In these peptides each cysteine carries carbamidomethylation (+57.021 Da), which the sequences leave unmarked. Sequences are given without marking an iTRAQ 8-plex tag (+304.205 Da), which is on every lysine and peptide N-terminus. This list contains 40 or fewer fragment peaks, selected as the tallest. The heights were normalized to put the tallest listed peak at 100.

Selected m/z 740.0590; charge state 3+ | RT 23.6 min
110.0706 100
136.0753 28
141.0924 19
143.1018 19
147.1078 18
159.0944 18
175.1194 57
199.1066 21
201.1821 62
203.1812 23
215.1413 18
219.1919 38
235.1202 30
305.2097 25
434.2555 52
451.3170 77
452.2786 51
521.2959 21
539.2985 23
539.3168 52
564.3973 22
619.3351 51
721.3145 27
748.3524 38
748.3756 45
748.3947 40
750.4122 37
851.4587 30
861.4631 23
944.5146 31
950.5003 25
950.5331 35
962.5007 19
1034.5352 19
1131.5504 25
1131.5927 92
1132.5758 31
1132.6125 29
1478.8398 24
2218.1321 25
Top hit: FSPNTVHPTIVSASWDR
Reliability: high, 99%
Alternatives: nothing close
Modifications: only the fixed ones | Error: +3.0 ppm | Explained intensity: 38% | Backbone bonds with an ion: 9 of 16 | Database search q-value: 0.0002 | Protein's organism: Arachis hypogaea
Explained peaks:
y1 +R 175.1194
y6 721.3145
y9 +TIV 1034.5352
y10 +P 1131.5927
b1 +F 452.2786
b2 +S 539.3168
b4 +PN 750.4122
b5 +T 851.4587
b6 +V 950.5331
b2-H2O 521.2959
H immonium 110.0706
W immonium 159.0944

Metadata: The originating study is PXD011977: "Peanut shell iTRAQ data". The material is from Arachis hypogaea. Recorded for this sample: run type: fraction series; material: shell; extract: high-pH reversed-phase peptide fraction; itraq channels: mixed treatment conditions. Digestion protease: trypsin. Spectra were acquired on TripleTOF 5600.